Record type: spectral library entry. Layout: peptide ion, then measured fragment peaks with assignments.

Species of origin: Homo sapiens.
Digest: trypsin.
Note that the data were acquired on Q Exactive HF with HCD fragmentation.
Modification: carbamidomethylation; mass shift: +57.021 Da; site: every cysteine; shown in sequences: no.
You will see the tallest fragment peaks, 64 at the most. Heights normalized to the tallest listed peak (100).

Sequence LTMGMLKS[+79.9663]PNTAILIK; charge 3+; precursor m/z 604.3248
m/z:120.081; rel_int:7
m/z:125.108; rel_int:7
m/z:129.103; rel_int:48; id:y1-H2O
m/z:130.087; rel_int:12; id:y1-NH3
m/z:142.123; rel_int:40
m/z:147.113; rel_int:25; id:y1
m/z:152.107; rel_int:18
m/z:157.098; rel_int:9
m/z:166.054; rel_int:31
m/z:169.134; rel_int:32
m/z:187.144; rel_int:100; id:y3^2
m/z:189.070; rel_int:13; id:int. MG
m/z:197.129; rel_int:52; id:b2-H2O
m/z:205.101; rel_int:20; id:int. TM-CO
m/z:215.139; rel_int:79; id:b2
m/z:233.096; rel_int:9; id:int. TM
m/z:242.186; rel_int:21; id:y2-H2O
m/z:260.197; rel_int:32; id:y2
m/z:265.122; rel_int:9
m/z:290.118; rel_int:7; id:int. TMG
m/z:302.867; rel_int:17
m/z:320.110; rel_int:20; id:int. MGM
m/z:328.169; rel_int:7; id:b3-H2O
m/z:362.175; rel_int:54
m/z:364.170; rel_int:7
m/z:373.282; rel_int:26; id:y3
m/z:405.199; rel_int:6
m/z:415.739; rel_int:7
m/z:433.194; rel_int:7; id:int. MGML
m/z:486.366; rel_int:8; id:y4
m/z:533.836; rel_int:11; id:y10-H3PO4^2
m/z:557.403; rel_int:16; id:y5
m/z:561.289; rel_int:7
m/z:582.823; rel_int:25; id:y10^2
m/z:590.880; rel_int:8
m/z:630.313; rel_int:6
m/z:639.365; rel_int:18; id:y11^2
m/z:658.451; rel_int:12; id:y6
m/z:684.408; rel_int:21; id:y13-H3PO4^2
m/z:684.911; rel_int:27; id:y13-H3PO4^2 13C
m/z:693.413; rel_int:6
m/z:704.887; rel_int:16; id:y12^2
m/z:733.398; rel_int:53; id:y13^2
m/z:733.899; rel_int:66; id:y13^2 13C
m/z:747.404; rel_int:7
m/z:748.407; rel_int:13
m/z:749.928; rel_int:16; id:y14-H3PO4^2
m/z:750.429; rel_int:28; id:y14-H3PO4^2 13C
m/z:759.438; rel_int:7
m/z:798.918; rel_int:46; id:y14^2
m/z:799.419; rel_int:52; id:y14^2 13C
m/z:800.452; rel_int:16; id:y15-H3PO4^2
m/z:805.445; rel_int:7
m/z:845.927; rel_int:7
m/z:846.386; rel_int:11
m/z:849.442; rel_int:28; id:y15^2
m/z:854.937; rel_int:10
m/z:869.548; rel_int:23; id:y8
m/z:938.570; rel_int:31; id:y9-H3PO4
m/z:1036.544; rel_int:19; id:y9
m/z:1066.662; rel_int:8; id:y10-H3PO4
m/z:1164.639; rel_int:8; id:y10
m/z:1223.284; rel_int:16
m/z:1223.361; rel_int:9
P(correct): 0.99

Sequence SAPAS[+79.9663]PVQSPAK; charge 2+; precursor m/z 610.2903
m/z:110.072; rel_int:8
m/z:129.103; rel_int:13; id:y1-H2O
m/z:130.087; rel_int:5; id:y1-NH3
m/z:131.082; rel_int:42; id:a2
m/z:136.062; rel_int:7
m/z:136.076; rel_int:10
m/z:141.103; rel_int:6; id:int. AP-CO
m/z:147.113; rel_int:10; id:y1
m/z:152.057; rel_int:8
m/z:159.077; rel_int:23; id:b2
m/z:169.097; rel_int:12; id:int. AP
m/z:176.071; rel_int:4
m/z:204.135; rel_int:9
m/z:205.097; rel_int:5
m/z:228.098; rel_int:8
m/z:238.119; rel_int:9; id:b3-H2O
m/z:239.095; rel_int:5
m/z:256.130; rel_int:5; id:b3
m/z:298.661; rel_int:4
m/z:299.062; rel_int:6
m/z:302.708; rel_int:4
m/z:315.203; rel_int:7; id:y3
m/z:335.175; rel_int:5
m/z:336.096; rel_int:15; id:int. PAS[+79.9663]
m/z:350.677; rel_int:5
m/z:355.071; rel_int:29
m/z:363.166; rel_int:6
m/z:363.711; rel_int:4; id:y7^2
m/z:391.161; rel_int:4
m/z:398.222; rel_int:27; id:y8-H3PO4^2
m/z:402.235; rel_int:9; id:y4
m/z:408.225; rel_int:6
m/z:470.922; rel_int:9
m/z:482.268; rel_int:26; id:y10-H3PO4^2
m/z:503.581; rel_int:12
m/z:503.915; rel_int:7
m/z:518.898; rel_int:3
m/z:524.901; rel_int:15
m/z:525.236; rel_int:8
m/z:530.293; rel_int:5; id:y5
m/z:531.256; rel_int:100; id:y10^2
m/z:541.299; rel_int:8
m/z:548.581; rel_int:4
m/z:555.262; rel_int:4
m/z:596.317; rel_int:8
m/z:603.292; rel_int:5
m/z:661.801; rel_int:5
m/z:670.806; rel_int:18
m/z:700.346; rel_int:12
m/z:726.416; rel_int:26; id:y7
m/z:752.339; rel_int:7
m/z:757.368; rel_int:16
m/z:777.842; rel_int:4
m/z:786.848; rel_int:21
m/z:795.437; rel_int:8; id:y8-H3PO4
m/z:800.845; rel_int:6
m/z:806.379; rel_int:3
m/z:866.475; rel_int:6; id:y9-H3PO4
m/z:868.396; rel_int:4
m/z:893.417; rel_int:9; id:y8
m/z:963.525; rel_int:5; id:y10-H3PO4
m/z:964.449; rel_int:4; id:y9
m/z:972.458; rel_int:8
m/z:1061.504; rel_int:6; id:y10
P(correct): 0.99

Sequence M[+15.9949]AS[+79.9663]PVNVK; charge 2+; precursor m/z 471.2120
m/z:127.087; rel_int:6
m/z:129.103; rel_int:100; id:y1-H2O
m/z:130.087; rel_int:16; id:y1-NH3
m/z:140.011; rel_int:11
m/z:141.102; rel_int:7
m/z:147.113; rel_int:31; id:y1
m/z:153.103; rel_int:12
m/z:155.082; rel_int:12; id:b2-CH4SO
m/z:167.082; rel_int:6
m/z:173.129; rel_int:9
m/z:175.119; rel_int:11
m/z:181.097; rel_int:8
m/z:186.124; rel_int:60
m/z:191.085; rel_int:26; id:a2
m/z:219.080; rel_int:23; id:b2
m/z:224.103; rel_int:13
m/z:226.155; rel_int:55
m/z:251.187; rel_int:7
m/z:255.146; rel_int:17
m/z:260.197; rel_int:10
m/z:266.150; rel_int:12
m/z:277.166; rel_int:17
m/z:288.102; rel_int:11; id:b3-H3PO4
m/z:288.203; rel_int:6
m/z:295.177; rel_int:19
m/z:302.857; rel_int:7
m/z:302.868; rel_int:9
m/z:313.187; rel_int:15; id:y6-H3PO4^2
m/z:353.123; rel_int:10
m/z:360.224; rel_int:13; id:y3
m/z:364.127; rel_int:8; id:int. S[+79.9663]PV
m/z:364.217; rel_int:15
m/z:367.696; rel_int:33
m/z:373.222; rel_int:35
m/z:376.209; rel_int:9
m/z:389.252; rel_int:10
m/z:390.224; rel_int:20
m/z:393.154; rel_int:7
m/z:400.247; rel_int:26
m/z:413.204; rel_int:18
m/z:413.215; rel_int:18
m/z:413.255; rel_int:20
m/z:422.210; rel_int:65
m/z:422.224; rel_int:20; id:prec-H3PO4^2
m/z:422.260; rel_int:29
m/z:438.271; rel_int:7
m/z:438.590; rel_int:26
m/z:438.924; rel_int:11
m/z:439.213; rel_int:53; id:prec-CH4SO^2
m/z:451.267; rel_int:35
m/z:462.203; rel_int:8; id:prec-H2O^2
m/z:491.298; rel_int:18
m/z:521.248; rel_int:7
m/z:542.309; rel_int:7
m/z:549.244; rel_int:28
m/z:556.346; rel_int:36; id:y5
m/z:560.323; rel_int:10
m/z:608.831; rel_int:9
m/z:625.367; rel_int:28; id:y6-H3PO4
m/z:649.771; rel_int:8
m/z:658.296; rel_int:11
m/z:696.405; rel_int:9; id:y7-H3PO4
m/z:723.344; rel_int:11; id:y6
m/z:804.368; rel_int:11
P(correct): 0.99

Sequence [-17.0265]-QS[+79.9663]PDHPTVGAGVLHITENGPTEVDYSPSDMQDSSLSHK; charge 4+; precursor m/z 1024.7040
m/z:110.072; rel_int:9; id:imm H
m/z:136.076; rel_int:46; id:imm Y
m/z:251.103; rel_int:7; id:int. YS
m/z:300.119; rel_int:7; id:int. PSD
m/z:371.204; rel_int:10; id:y3
m/z:530.200; rel_int:8; id:b5-H3PO4
m/z:628.177; rel_int:22; id:b5
m/z:658.353; rel_int:13; id:y6
m/z:666.299; rel_int:85; id:y12^2
m/z:709.815; rel_int:27; id:y13^2
m/z:712.658; rel_int:8
m/z:718.994; rel_int:10
m/z:730.323; rel_int:14; id:b14^2
m/z:730.824; rel_int:15; id:b14^2 13C
m/z:761.675; rel_int:9
m/z:762.008; rel_int:19
m/z:773.379; rel_int:15; id:y7
m/z:786.865; rel_int:13; id:b15^2
m/z:791.347; rel_int:10; id:y14^2
m/z:791.849; rel_int:12; id:y14^2 13C
m/z:833.374; rel_int:7
m/z:901.438; rel_int:11; id:y8
m/z:901.910; rel_int:7; id:b17^2
m/z:955.698; rel_int:8
m/z:958.932; rel_int:12; id:b18^2
m/z:959.433; rel_int:16; id:b18^2 13C
m/z:987.442; rel_int:20; id:b19^2
m/z:995.958; rel_int:8
m/z:996.208; rel_int:12
m/z:1000.461; rel_int:27
m/z:1000.711; rel_int:36
m/z:1020.453; rel_int:17; id:prec-NH3^4
m/z:1020.703; rel_int:26; id:prec-NH3^4 13C
m/z:1032.478; rel_int:10; id:y9
m/z:1077.489; rel_int:12; id:b21-H2O^2
m/z:1077.989; rel_int:22; id:b21-NH3^2
m/z:1086.994; rel_int:9
m/z:1102.528; rel_int:8
m/z:1142.510; rel_int:14; id:b22-NH3^2
m/z:1147.504; rel_int:13; id:y10
m/z:1151.016; rel_int:15; id:b22^2
m/z:1151.513; rel_int:33; id:b22^2 13C
m/z:1157.214; rel_int:12
m/z:1200.549; rel_int:15; id:b23^2
m/z:1209.074; rel_int:9; id:b24-H3PO4^2
m/z:1209.575; rel_int:20; id:b24-H3PO4^2 13C
m/z:1234.540; rel_int:11; id:y11
m/z:1249.555; rel_int:8; id:b24-NH3^2
m/z:1258.064; rel_int:32; id:b24^2
m/z:1258.564; rel_int:66; id:b24^2 13C
m/z:1262.544; rel_int:10; id:y23^2
m/z:1263.047; rel_int:24; id:y23^2 13C
m/z:1319.589; rel_int:9
m/z:1322.580; rel_int:10; id:b13
m/z:1325.615; rel_int:10
m/z:1331.592; rel_int:100; id:y12
m/z:1334.620; rel_int:10
m/z:1340.095; rel_int:18
m/z:1374.106; rel_int:13; id:b26-H2O^2
m/z:1374.607; rel_int:29; id:b26-NH3^2
m/z:1383.612; rel_int:11
m/z:1418.624; rel_int:30; id:y13
m/z:1581.689; rel_int:10; id:y14
m/z:1696.714; rel_int:13; id:y15
P(correct): 0.98